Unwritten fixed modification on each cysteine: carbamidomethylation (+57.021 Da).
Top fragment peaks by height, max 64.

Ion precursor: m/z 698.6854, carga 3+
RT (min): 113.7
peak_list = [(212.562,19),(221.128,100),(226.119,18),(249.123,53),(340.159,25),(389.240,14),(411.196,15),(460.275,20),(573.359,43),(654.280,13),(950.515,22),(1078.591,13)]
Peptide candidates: {"TFEDLPQNAQDYVLALEK": "90%"}
Mods: none
Molecular formula: C94H144N22O32
Error: +1.3 ppm
Bond coverage: 5 of 17
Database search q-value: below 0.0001
Precursor neutral mass: 2093.034 Da
Labelled peaks: y(3) +LEK = 389.240, y(4) +A = 460.275, y(5) +L = 573.359, y(8) +DYV = 950.515, b(2) +TF = 249.123, a(2) = 221.128, internal PQ = 226.119, internal PQN = 340.159, internal PQNA = 411.196, internal PQNAQD = 654.280

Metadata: In terms of species, the sample is from Microbacterium sp. The sample: strain: Viu2A. The digest was prepared with trypsin. Mass spectrometer: Q Exactive HF.